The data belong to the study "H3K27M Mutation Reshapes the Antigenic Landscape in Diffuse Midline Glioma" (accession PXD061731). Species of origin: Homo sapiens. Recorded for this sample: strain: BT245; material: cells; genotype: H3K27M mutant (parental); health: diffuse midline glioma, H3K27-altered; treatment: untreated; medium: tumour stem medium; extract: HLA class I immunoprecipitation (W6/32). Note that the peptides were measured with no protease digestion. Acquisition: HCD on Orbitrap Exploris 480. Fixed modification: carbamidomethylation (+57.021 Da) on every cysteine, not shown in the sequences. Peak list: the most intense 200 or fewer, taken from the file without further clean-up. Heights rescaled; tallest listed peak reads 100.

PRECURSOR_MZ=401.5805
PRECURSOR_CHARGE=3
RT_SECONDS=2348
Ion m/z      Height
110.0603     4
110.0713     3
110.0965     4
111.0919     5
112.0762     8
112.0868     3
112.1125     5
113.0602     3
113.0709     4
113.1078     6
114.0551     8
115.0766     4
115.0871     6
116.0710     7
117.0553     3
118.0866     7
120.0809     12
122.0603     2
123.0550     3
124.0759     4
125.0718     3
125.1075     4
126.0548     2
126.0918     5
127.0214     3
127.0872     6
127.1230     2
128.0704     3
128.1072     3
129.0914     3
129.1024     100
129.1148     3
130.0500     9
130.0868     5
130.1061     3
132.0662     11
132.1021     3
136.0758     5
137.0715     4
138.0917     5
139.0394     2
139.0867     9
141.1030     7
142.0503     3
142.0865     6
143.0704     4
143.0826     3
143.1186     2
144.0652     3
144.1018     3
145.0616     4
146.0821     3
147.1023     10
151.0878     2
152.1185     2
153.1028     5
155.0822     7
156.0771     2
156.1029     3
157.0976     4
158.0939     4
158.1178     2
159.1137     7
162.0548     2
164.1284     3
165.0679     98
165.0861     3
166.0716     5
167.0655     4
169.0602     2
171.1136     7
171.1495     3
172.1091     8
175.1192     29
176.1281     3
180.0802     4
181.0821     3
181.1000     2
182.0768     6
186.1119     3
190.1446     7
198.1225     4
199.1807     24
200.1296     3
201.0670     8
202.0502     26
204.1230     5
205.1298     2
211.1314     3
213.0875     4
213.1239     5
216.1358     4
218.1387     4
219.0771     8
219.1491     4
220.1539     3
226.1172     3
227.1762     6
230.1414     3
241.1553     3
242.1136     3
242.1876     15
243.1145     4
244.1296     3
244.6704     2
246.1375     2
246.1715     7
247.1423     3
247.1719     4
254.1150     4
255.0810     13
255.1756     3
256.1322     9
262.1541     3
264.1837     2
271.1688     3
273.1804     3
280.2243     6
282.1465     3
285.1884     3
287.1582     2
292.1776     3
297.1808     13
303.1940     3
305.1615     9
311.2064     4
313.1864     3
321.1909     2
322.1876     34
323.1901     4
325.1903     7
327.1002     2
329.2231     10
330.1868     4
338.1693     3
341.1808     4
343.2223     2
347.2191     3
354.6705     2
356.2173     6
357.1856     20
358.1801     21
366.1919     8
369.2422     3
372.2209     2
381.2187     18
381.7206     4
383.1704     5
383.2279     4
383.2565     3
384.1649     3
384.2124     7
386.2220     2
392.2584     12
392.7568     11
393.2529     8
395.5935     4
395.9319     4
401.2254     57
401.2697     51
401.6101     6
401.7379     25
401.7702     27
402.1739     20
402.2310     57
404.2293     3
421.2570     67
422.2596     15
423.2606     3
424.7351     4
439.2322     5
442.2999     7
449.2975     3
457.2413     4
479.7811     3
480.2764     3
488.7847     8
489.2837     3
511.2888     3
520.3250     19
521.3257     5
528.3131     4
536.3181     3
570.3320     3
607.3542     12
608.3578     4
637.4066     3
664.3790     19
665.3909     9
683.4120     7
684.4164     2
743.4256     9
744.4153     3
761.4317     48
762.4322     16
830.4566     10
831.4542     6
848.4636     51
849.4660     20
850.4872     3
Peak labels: 112.0868 (immonium R-NH3), 120.0809 (immonium F), 129.1148 (immonium R), 158.0939 (y1-NH3), 175.1192 (y1), 199.1807 (a2), 211.1314 (y3(2+)), 226.1172 (internal-GSV-H2O), 227.1762 (b2), 242.1136 (internal-SPG), 244.1296 (internal-GSV), 305.1615 (y2-NH3), 313.1864 (internal-KSP), 322.1876 (y2), 323.1901 (y2 isotope), 341.1808 (internal-PGSV), 381.2187 (y7(2+)), 381.7206 (y7(2+) isotope), 383.2279 (b8-NH3(2+)), 404.2293 (y3-NH3), 421.2570 (y3), 422.2596 (y3 isotope), 423.2606 (y3 2nd isotope), 424.7351 (y8(2+)), 442.2999 (b4), 479.7811 (y9-H2O(2+)), 488.7847 (y9(2+)), 489.2837 (y9(2+) isotope), 520.3250 (y4), 521.3257 (y4 isotope), 536.3181 (y10-H2O(2+)), 607.3542 (y5), 608.3578 (y5 isotope), 664.3790 (y6), 683.4120 (b7), 684.4164 (b7 isotope), 743.4256 (y7-H2O), 761.4317 (y7), 762.4322 (y7 isotope), 830.4566 (y8-H2O), 831.4542 (y8-H2O isotope), 848.4636 (y8), 849.4660 (y8 isotope)
ID: ILKSPGSVVFR
Confidence in the match: almost certain
Formula: C56H95N15O14
Calculated monoisotopic mass: 1201.7183 Da
Explained intensity: 31%
Cleavages seen: 9 of 10
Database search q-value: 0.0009
Protein: Renin receptor (ATP6AP2, O75787)
Organism: Homo sapiens